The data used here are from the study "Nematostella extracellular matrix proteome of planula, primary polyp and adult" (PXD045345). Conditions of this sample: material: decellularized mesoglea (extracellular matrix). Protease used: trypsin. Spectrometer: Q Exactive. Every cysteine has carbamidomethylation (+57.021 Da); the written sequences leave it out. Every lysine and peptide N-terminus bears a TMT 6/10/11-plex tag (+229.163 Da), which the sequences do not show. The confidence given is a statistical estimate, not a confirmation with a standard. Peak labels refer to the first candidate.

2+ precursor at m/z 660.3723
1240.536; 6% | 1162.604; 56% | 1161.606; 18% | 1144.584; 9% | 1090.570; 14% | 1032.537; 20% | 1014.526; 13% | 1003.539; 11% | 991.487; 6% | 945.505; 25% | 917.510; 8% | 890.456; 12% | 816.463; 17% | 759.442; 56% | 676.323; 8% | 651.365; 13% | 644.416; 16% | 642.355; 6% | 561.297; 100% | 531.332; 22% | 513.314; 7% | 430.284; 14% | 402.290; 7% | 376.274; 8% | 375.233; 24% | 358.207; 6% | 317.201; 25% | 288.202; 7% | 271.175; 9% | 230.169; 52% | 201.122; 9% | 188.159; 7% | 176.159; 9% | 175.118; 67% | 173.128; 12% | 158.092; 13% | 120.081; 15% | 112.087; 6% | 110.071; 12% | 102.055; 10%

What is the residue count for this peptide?
Its length is 10 residues.

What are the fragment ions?
175.118 is y(1) +R, 288.202 is y(2) +I, 375.233 is y(3) +S, 561.297 is y(5) +GE, 676.323 is y(6) +D, 890.456 is y(8) +TL, 1003.539 is y(9) +L, 317.201 is b(1) +S, 430.284 is b(2) +L, 531.332 is b(3) +T, 644.416 is b(4) +L, 759.442 is b(5) +D, 816.463 is b(6) +G, 945.505 is b(7) +E, 1032.537 is b(8) +S, 158.092 is y(1)-NH3, 271.175 is y(2)-NH3, 358.207 is y(3)-NH3, 1014.526 is b(8)-H2O, 402.290 is a(2), 917.510 is a(7), 651.365 is parent-H2O++, 173.128 is int SI-CO, 201.122 is int SI, 102.055 is immonium E, 112.087 is immonium R-NH3, 230.169 is tag ion

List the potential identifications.
#1 SLTLDGESIR | 99%

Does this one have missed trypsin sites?
No missed sites.

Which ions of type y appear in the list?
y1, y2, y3, y5, y6, y8 and y9.

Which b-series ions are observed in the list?
b1, b2, b3, b4, b5, b6, b7 and b8.